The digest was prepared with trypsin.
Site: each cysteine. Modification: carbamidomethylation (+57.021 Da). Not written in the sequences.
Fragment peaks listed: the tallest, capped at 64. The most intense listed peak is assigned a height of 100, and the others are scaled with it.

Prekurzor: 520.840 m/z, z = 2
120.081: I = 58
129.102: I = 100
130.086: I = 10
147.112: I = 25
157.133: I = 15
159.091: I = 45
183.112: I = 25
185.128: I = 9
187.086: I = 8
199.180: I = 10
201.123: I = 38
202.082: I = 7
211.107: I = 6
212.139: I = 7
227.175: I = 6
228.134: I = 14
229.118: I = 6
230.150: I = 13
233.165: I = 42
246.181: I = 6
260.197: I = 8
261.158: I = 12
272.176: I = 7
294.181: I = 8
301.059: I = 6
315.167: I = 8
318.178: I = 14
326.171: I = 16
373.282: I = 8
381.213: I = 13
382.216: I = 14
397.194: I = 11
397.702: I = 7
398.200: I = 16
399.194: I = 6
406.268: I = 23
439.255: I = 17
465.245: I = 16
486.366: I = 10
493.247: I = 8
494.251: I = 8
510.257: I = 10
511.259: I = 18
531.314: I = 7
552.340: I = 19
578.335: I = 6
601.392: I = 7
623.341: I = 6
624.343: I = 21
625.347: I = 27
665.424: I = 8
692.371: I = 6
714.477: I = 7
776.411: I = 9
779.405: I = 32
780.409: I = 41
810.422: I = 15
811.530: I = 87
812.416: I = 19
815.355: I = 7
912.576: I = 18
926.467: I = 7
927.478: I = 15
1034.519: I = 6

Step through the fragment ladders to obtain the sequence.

The 2+ precursor ion, m/z 520.840, has neutral mass 1039.665 Da.

y ladder, starting at 19.018 for water plus a proton, read from the C-terminus:
y1 147.112: +128.094 = K
y2 260.197: +113.085 = L/I
y3 373.282: +113.085 = L/I
y4 486.366: +113.084 = L/I
y5 601.392: +115.026 = D
y6 714.477: +113.085 = L/I
y7 811.530: +97.053 = P
y8 912.576: +101.046 = T
Taking the last y ion from MH+ leaves 128.10 = K

The peptide assignment is KTPLDILLK, for which the calculated mass is 1039.664 Da. The steps do not tell L from I, so the letters chosen there are not shown by the ladders.

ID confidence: almost certain, 99%
Fragment matches: 147.112 [y1]; 260.197 [y2]; 373.282 [y3]; 486.366 [y4]; 601.392 [y5]; 714.477 [y6]; 811.530 [y7]; 406.268 [y7++]; 912.576 [y8]; 230.150 [b2]; 129.102 [y1-H2O]; 130.086 [y1-NH3]; 212.139 [b2-H2O]; 326.171 [internal PLD]; 439.255 [internal PLDI]; 552.340 [internal PLDIL]; 665.424 [internal PLDILL]
Probably co-isolated: LFSNLFGNK/2 at m/z 520.28, with 261.158 [b2]; 318.178 [y3]; 465.245 [y4]; 692.371 [y6]; 779.405 [b7]